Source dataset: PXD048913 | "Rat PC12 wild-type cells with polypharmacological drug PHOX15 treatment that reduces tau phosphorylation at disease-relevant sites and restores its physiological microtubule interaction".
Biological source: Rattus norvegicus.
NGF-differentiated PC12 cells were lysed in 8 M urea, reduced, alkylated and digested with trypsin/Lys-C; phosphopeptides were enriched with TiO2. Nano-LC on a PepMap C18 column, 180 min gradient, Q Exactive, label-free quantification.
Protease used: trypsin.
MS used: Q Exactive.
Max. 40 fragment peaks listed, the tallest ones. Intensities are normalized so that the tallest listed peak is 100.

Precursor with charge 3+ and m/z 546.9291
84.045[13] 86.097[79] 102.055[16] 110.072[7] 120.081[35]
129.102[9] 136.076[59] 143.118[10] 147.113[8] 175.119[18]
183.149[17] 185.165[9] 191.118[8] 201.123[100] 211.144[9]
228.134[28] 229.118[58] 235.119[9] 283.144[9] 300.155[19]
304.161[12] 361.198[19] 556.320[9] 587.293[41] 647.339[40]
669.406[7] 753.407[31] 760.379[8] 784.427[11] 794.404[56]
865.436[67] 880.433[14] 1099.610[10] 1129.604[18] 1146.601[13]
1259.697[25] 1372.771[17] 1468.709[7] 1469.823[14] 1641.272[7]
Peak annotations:
84.045 → imm(E-H2O)
86.097 → imm(L/I)
102.055 → imm(E)
110.072 → imm(H)
120.081 → imm(F)
136.076 → imm(Y)
175.119 → y1
361.198 → y2
587.293 → y4
760.379 → b6
First choice: NFHTFLYEPEWR
Estimated confidence: 90%
Mods: none; Chemical formula: C79H103N19O20; Theoretical neutral mass: 1637.7627 Da; Explained intensity: 31%; Source protein: Squalene synthase (Fdft1, Q02769); Position in protein: 99-110; Organism: Rattus norvegicus; Order not fixed by the main ion series: N1-L6, Y7-E8, P9-E10